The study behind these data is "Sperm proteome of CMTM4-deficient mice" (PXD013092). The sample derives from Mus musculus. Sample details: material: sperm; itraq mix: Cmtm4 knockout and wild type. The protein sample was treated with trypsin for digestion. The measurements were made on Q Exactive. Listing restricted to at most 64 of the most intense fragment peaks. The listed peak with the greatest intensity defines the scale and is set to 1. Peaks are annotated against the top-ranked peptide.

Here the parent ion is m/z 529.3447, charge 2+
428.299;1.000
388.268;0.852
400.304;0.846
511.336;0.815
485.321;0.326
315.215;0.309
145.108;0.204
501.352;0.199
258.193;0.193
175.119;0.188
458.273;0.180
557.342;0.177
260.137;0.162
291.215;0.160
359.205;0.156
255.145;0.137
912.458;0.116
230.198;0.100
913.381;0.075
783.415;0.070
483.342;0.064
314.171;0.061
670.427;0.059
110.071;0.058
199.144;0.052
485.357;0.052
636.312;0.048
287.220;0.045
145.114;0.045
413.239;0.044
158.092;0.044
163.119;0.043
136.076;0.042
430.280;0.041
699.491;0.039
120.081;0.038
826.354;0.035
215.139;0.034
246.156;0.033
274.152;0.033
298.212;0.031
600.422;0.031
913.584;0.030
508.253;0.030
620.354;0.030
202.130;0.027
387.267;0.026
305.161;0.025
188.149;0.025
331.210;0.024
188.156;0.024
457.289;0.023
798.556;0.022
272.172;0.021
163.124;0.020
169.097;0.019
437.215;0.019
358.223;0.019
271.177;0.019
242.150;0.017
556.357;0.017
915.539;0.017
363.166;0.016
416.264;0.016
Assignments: 291.22 (y1), 388.27 (y2), 501.35 (y3), 600.42 (y4), 699.49 (y5), 798.56 (y6), 260.14 (b1), 359.21 (b2), 458.27 (b3), 557.34 (b4), 670.43 (b5), 483.34 (y3-H2O), 331.21 (a2), 430.28 (a3), 298.21 (internal VVV), 145.11 (cleaved tag)
Top hit: (itraq4)-N(deam)VVVIPK(itraq4) (prob. 99%)
Chemical formula: C44[13C]6H88N10[15N]2O12 | Calculated monoisotopic mass: 1056.6787 Da | Precursor error: -3.6 ppm | Bond coverage: 6 of 6 | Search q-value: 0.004 | Observed mass: 1056.675 Da